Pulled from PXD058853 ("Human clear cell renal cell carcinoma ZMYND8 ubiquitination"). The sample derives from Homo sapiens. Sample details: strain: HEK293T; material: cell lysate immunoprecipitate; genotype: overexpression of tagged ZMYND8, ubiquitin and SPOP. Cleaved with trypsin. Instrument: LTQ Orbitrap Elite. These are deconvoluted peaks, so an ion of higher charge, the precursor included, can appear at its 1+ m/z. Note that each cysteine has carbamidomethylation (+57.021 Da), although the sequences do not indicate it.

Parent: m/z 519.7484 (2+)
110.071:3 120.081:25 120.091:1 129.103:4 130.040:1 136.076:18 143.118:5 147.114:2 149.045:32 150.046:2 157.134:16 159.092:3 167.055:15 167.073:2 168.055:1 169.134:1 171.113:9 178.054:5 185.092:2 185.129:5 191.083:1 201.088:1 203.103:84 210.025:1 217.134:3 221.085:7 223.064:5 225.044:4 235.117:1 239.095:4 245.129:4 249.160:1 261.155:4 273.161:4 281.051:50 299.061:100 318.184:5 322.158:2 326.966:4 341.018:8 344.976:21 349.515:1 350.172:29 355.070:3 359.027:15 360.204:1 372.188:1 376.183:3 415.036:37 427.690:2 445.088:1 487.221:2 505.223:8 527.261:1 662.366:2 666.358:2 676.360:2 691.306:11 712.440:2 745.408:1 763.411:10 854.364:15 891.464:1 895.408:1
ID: ALYWEDNK
Reliability: probable, 90%
Close rivals: none
Molecular formula: C48H67N11O15
Calculated monoisotopic mass: 1037.4818 Da
Matched intensity: 15%
Cleavages seen: 6 of 7
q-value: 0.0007
Protein match: Tudor domain-containing protein 3 (TDRD3, Q9H7E2)
Species: Homo sapiens
Neutral mass: 1037.482 Da
Peptide ends: one end was not made by the enzyme
Order taken from the database: A1-L2
Labelled peaks: y(1)-H2O at 129.103, imm. Y at 136.076, y(1) at 147.114, a(2) at 157.134, imm. W at 159.092, b(2) at 185.129, y(2) at 261.155, y(3) at 376.183, y(6)²⁺ at 427.690, y(4)-H2O at 487.221, y(4) at 505.223, y(5) at 691.306, y(6) at 854.364